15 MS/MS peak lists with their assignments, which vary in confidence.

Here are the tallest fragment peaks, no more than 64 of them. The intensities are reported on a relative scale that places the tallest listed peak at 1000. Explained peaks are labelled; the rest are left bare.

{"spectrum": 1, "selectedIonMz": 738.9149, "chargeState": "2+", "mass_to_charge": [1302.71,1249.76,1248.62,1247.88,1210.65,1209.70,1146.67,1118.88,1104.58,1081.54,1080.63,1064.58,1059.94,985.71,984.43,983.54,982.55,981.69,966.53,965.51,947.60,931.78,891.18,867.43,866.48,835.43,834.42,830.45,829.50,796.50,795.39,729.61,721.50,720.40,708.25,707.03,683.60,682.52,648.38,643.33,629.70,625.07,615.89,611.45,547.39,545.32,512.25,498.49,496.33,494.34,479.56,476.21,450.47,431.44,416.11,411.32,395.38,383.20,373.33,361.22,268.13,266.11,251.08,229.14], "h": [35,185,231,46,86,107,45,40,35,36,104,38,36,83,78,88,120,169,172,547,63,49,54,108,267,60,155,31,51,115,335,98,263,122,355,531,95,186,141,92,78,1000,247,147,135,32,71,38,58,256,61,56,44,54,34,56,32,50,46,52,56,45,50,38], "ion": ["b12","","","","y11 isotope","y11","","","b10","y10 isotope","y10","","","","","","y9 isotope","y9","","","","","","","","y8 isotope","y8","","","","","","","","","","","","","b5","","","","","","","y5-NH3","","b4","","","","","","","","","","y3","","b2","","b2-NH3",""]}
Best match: (+26)-LKEVFSM(ox)AGVVVR (good, 85%) / none of these (speculative, 15%)
Mods: an acetaldehyde adduct on the N-terminus and oxidation on M7
Theoretical neutral mass: 1475.8170 Da
Explained intensity: 16%
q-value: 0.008

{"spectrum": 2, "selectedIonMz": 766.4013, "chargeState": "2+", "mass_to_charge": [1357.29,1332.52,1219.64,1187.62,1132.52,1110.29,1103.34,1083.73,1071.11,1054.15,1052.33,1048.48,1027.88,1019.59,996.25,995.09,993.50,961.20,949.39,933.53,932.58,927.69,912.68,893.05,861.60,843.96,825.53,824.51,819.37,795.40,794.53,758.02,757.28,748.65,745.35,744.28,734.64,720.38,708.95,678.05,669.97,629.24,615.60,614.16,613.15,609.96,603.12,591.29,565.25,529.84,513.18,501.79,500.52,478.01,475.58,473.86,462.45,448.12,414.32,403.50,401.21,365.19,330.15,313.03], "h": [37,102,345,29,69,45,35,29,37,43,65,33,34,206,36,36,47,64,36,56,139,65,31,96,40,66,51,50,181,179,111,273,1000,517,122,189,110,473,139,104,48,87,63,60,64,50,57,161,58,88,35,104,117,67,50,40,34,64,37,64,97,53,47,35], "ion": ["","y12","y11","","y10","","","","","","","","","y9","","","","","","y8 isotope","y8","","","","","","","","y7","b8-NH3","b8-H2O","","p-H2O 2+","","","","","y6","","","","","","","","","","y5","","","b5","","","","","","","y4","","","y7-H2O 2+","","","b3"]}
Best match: QAISLSLVEE(me)GSER (tentative, 45%) / QAISLSLVEEGSE(me)R (tentative, 40%) / none of these (speculative, 15%)

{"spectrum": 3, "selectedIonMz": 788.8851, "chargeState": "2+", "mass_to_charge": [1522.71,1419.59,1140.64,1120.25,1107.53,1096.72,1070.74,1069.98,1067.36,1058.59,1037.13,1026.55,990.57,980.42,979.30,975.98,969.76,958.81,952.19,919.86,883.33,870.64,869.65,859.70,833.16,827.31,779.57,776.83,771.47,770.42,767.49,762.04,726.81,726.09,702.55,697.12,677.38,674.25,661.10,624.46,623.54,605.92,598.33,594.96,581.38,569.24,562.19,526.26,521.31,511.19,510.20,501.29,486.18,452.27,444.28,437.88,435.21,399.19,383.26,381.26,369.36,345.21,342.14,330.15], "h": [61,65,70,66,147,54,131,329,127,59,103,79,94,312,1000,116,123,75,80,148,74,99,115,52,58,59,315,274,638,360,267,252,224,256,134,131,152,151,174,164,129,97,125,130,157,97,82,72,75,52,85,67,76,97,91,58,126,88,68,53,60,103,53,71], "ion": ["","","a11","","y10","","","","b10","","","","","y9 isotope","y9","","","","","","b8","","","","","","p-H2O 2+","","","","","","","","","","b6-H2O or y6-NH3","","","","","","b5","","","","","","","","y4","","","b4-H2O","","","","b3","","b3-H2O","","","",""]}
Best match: (ac)-LNEAQPSTIATSM(ox)R (speculative, 35%) / none of these (fair, 65%)

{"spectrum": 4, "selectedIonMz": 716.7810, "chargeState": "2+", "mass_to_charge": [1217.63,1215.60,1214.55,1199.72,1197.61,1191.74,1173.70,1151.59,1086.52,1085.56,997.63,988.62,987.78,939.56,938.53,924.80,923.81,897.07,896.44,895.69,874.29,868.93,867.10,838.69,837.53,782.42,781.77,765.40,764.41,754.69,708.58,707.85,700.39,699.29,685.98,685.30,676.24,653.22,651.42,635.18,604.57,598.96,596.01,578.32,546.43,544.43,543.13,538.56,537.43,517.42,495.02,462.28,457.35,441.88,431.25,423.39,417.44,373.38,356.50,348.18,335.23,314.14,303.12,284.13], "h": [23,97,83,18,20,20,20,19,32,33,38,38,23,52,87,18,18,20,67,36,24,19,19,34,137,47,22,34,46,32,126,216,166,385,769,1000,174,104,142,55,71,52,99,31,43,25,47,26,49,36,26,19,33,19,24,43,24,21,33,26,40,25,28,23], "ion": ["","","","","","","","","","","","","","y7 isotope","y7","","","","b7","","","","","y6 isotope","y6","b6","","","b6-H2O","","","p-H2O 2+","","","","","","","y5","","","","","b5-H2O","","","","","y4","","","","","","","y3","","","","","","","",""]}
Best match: AMEM(diox)TWNNM(ox)EK (fair, 70%) / AM(diox)EMTWNNM(ox)EK (speculative, 15%)

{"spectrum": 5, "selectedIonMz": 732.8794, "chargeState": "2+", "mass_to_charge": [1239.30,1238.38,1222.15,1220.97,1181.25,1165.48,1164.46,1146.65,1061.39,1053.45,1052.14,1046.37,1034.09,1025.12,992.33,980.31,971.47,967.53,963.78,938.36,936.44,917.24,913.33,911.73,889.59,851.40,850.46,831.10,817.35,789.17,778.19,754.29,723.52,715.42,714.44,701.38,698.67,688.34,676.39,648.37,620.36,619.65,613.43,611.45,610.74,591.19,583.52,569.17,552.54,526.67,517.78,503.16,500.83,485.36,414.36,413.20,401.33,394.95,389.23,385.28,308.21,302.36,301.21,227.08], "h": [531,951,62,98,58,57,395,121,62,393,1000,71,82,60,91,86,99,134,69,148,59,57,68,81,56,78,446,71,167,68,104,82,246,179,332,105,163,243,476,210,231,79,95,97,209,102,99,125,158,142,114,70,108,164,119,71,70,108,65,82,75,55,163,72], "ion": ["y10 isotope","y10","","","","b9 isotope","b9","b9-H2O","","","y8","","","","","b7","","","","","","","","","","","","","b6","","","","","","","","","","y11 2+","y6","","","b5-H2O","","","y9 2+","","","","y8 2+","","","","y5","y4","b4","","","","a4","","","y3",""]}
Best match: ILGEW(diox)WYALGPK (fair, 70%) / ILGEWW(diox)YALGPK (speculative, 20%)

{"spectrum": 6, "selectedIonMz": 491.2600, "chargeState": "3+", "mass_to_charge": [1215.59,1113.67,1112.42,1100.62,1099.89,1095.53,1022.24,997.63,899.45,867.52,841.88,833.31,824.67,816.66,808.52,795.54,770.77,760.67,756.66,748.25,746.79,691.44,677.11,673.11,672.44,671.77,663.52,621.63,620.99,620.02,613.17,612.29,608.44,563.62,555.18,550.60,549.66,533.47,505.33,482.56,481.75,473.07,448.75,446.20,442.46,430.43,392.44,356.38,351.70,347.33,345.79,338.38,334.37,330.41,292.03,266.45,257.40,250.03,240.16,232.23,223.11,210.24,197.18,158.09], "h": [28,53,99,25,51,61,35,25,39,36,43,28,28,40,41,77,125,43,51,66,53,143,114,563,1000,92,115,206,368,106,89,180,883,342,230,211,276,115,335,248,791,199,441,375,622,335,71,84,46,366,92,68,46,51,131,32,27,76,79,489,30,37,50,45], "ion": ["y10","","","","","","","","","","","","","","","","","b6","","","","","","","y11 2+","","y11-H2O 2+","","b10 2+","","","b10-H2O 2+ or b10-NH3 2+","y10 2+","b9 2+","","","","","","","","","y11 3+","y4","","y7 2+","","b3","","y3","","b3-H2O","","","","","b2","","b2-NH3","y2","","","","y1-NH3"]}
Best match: KKVQEFEHVN(deam)GR (good, 95%)
Mods: deamidation on N10
Theoretical neutral mass: 1470.7579 Da
Explained intensity: 47%

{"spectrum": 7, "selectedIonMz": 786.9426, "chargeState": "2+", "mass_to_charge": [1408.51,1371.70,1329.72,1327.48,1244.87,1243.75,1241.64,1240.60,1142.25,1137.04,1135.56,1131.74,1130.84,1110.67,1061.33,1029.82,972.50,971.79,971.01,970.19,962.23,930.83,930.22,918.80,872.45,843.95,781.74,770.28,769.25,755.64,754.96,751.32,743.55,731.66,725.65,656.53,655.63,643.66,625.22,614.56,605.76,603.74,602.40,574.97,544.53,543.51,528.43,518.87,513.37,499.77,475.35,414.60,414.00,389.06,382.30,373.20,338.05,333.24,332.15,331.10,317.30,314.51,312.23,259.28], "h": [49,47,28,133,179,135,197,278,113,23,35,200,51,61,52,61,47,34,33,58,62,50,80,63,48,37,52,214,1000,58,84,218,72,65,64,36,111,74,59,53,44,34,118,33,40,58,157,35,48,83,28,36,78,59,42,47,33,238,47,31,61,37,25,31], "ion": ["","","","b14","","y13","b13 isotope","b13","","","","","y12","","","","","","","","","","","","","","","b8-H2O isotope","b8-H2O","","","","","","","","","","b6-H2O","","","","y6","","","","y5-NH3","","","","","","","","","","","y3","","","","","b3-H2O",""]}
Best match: (+26)-M(ox)GVITVSGLAGLVSAR (good, 85%) / none of these (speculative, 15%)
Mods: an acetaldehyde adduct on the N-terminus and oxidation on M1
Theoretical neutral mass: 1571.8705 Da
Explained intensity: 45%
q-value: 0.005

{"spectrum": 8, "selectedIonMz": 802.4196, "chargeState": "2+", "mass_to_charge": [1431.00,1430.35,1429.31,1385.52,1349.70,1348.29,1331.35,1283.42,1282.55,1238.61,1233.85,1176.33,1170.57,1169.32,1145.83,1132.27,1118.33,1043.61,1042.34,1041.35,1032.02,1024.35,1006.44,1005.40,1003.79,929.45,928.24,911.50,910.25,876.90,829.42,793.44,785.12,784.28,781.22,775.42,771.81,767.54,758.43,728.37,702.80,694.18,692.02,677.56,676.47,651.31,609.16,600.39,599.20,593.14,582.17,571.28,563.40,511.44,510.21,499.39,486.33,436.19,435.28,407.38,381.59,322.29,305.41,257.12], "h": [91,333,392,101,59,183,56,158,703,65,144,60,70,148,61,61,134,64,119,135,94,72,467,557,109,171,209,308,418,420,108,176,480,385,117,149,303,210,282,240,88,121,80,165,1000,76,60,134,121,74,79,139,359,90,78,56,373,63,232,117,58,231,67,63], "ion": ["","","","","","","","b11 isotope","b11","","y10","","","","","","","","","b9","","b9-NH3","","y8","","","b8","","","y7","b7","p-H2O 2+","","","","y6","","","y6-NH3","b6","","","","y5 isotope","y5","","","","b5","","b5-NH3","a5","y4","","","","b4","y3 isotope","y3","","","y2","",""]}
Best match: (+26)-TQDDIETVLQLFR (good, 90%)
Mods: an acetaldehyde adduct on the N-terminus
Theoretical neutral mass: 1602.8253 Da
Explained intensity: 50%
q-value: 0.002

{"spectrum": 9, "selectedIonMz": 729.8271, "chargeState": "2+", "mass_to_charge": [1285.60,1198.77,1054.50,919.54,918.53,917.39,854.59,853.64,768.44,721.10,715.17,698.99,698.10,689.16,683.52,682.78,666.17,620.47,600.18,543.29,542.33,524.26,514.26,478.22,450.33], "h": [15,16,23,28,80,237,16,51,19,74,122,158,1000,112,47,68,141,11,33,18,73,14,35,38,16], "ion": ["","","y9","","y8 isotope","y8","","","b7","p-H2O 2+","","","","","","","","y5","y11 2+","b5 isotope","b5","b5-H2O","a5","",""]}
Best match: (ac)-SMSGHPEAAQM(ox)VR (speculative, 35%) / none of these (fair, 65%)

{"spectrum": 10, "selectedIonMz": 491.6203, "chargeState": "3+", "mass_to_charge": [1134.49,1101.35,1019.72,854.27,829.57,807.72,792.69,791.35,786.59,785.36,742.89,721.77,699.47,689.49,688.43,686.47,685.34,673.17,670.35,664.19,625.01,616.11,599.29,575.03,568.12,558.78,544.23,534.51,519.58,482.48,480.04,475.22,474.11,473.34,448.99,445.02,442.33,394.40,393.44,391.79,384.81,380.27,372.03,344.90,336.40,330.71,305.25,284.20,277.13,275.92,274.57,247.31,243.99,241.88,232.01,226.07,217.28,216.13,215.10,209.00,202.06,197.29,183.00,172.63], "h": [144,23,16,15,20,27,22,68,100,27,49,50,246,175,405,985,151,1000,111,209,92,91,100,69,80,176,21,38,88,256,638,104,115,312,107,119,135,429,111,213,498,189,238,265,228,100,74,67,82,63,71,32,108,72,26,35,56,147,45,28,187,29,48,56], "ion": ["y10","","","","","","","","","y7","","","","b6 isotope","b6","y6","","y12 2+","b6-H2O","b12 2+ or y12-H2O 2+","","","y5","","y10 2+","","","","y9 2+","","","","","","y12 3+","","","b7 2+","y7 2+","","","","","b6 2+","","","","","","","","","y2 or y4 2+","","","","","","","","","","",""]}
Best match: KPLPDHVSIVE(me)PK (good, 85%) / none of these (speculative, 15%)
Mods: methylation on E11
Theoretical neutral mass: 1471.8399 Da
Explained intensity: 44%
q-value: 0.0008

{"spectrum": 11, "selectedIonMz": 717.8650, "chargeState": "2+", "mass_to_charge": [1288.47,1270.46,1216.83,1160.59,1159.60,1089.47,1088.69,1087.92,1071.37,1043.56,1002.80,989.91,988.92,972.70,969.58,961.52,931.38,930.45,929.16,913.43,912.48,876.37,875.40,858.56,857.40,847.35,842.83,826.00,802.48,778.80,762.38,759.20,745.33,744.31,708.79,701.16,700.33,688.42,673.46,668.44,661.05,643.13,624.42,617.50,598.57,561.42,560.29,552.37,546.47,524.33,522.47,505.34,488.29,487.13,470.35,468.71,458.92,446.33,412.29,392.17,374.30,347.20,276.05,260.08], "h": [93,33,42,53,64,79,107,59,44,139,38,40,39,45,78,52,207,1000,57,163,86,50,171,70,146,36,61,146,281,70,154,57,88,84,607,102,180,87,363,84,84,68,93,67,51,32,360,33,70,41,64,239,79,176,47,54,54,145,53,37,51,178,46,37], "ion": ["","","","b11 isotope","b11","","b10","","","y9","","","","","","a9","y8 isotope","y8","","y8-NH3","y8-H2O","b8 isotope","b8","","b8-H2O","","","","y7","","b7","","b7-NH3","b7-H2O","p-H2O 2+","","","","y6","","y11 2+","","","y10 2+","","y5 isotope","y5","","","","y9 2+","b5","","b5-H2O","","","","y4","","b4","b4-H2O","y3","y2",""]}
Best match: GGSW(kyn)IQEINVAEK (good, 90%)
Mods: oxidation to kynurenine on W4
Theoretical neutral mass: 1433.7151 Da
Explained intensity: 70%
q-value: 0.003

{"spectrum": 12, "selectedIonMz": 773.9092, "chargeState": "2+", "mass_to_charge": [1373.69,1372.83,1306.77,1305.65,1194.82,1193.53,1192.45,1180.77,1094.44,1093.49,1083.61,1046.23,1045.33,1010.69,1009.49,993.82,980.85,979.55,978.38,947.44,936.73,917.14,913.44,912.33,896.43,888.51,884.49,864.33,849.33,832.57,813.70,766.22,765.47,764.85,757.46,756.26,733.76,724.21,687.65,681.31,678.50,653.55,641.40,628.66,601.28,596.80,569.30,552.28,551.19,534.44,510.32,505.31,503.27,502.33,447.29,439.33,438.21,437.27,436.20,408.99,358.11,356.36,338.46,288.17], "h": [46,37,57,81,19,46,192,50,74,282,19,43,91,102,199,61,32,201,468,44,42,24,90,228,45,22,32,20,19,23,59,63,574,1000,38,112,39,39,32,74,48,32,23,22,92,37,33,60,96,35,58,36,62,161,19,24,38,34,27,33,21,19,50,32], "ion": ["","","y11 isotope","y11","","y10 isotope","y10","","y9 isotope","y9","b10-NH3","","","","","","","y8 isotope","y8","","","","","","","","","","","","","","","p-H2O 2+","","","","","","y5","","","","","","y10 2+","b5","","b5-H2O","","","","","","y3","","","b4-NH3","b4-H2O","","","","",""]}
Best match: QIIVDPLSFSEE(me)R (tentative, 45%) / QIIVDPLSFSE(me)ER (tentative, 45%) / none of these (speculative, 10%)

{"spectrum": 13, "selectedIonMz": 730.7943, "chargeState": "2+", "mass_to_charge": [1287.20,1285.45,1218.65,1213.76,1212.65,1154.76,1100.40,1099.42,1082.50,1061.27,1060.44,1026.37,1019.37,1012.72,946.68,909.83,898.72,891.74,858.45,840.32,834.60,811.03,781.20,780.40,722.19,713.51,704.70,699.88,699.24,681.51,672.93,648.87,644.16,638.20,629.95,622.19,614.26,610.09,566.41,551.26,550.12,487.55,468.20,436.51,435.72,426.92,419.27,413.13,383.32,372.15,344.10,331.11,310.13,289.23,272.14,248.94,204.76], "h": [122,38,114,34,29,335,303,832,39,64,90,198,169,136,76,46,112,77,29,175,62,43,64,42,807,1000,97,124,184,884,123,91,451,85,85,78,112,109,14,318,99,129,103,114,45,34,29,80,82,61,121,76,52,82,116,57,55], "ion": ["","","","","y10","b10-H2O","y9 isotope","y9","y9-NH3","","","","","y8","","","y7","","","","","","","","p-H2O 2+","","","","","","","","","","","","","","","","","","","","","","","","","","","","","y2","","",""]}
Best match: M(ox)TISNMEADM(diox)NR (tentative, 50%) / M(ox)TISNM(diox)EADMNR (speculative, 35%)

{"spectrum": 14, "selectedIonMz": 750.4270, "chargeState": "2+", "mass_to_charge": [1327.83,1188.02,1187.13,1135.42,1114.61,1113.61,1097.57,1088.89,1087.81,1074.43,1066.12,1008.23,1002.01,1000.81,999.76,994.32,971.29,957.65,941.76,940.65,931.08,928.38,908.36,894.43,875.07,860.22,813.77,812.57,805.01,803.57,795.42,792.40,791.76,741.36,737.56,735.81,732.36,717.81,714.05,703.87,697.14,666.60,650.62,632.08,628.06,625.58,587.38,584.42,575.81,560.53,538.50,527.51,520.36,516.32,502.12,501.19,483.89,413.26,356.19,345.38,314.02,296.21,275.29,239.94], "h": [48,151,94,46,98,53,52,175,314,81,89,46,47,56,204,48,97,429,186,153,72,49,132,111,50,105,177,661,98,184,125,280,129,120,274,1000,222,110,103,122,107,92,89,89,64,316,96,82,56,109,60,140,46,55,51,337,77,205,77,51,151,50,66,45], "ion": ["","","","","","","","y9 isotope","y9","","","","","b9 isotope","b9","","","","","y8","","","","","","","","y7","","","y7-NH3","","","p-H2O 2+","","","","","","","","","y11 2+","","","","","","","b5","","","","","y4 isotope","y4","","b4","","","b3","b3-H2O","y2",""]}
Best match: (+26)-SSLVFKPTLPEQK (good, 85%) / none of these (speculative, 15%)
Mods: an acetaldehyde adduct on the N-terminus
Theoretical neutral mass: 1498.8395 Da
Explained intensity: 32%
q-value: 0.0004

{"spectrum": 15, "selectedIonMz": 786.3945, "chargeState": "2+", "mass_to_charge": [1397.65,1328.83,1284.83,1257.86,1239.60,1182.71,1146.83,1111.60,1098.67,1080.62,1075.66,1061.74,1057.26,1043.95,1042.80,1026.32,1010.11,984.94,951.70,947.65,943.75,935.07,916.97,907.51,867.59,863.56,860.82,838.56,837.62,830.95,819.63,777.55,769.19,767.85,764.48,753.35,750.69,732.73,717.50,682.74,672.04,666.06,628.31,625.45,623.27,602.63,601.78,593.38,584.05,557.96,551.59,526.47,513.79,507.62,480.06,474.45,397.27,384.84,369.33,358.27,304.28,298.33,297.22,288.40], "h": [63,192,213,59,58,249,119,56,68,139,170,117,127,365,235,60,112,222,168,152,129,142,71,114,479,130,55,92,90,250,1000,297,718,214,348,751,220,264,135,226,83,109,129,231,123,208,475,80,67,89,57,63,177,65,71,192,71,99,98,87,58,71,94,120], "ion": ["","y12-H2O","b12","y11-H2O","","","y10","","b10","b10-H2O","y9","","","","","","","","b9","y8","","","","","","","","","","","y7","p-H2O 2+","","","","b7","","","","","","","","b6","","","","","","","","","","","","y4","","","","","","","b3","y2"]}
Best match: (+26)-AQAEAQQPTFDALR (fair, 80%) / none of these (speculative, 20%)

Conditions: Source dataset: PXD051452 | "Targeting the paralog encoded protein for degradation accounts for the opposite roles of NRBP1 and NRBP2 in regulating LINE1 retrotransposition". Organism: Homo sapiens. The study asks how the paralogous pseudokinases NRBP1 and NRBP2 regulate LINE1 retrotransposition. Endogenous NRBP1/2 was immunoprecipitated from MCF-7 cells with an antibody recognising both proteins and compared with a normal rabbit IgG control, in three replicates, to define the interactome. Protease for the digest: trypsin. Fragment m/z values are accurate only to about 0.5.